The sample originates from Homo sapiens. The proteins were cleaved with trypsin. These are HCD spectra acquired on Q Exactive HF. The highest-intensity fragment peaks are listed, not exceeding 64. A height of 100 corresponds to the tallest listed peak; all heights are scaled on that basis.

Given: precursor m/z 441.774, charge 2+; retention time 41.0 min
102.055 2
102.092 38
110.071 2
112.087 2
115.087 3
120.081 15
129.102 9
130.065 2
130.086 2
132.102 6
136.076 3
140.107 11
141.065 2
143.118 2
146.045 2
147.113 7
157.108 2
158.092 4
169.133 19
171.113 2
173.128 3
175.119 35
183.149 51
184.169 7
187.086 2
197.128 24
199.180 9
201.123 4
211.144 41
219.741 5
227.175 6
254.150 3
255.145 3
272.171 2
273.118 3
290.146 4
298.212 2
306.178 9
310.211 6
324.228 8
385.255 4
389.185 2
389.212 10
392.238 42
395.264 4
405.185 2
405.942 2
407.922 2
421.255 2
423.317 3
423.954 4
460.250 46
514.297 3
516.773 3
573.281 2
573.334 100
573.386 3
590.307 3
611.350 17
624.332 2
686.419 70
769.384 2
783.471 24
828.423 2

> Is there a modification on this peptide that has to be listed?
None.

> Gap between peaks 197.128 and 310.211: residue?
It works out to 113.083, which fits leucine or isoleucine (L/I) (residue mass 113.084).

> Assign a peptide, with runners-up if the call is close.
VPLLAVDR
Probability: 0.99
Not ruled out: none in contention

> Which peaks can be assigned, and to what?
112.087 imm R-NH3, 143.118 internal-AV-CO, 157.108 y1-H2O, 158.092 y1-NH3, 169.133 a2, 171.113 internal-AV, 175.119 y1, 183.149 internal-PL-CO, 197.128 b2, 199.180 internal-LL-CO, 211.144 internal-PL, 227.175 internal-LL, 273.118 y2-NH3, 290.146 y2, 298.212 internal-LLA, 310.211 b3, 324.228 internal-PLL, 389.212 y3, 392.238 y7^2, 395.264 internal-PLLA, 460.250 y4, 573.334 y5, 686.419 y6, 783.471 y7

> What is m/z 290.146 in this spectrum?
m/z 290.146 represents y2, namely the last 2 residues (DR), charge 1+.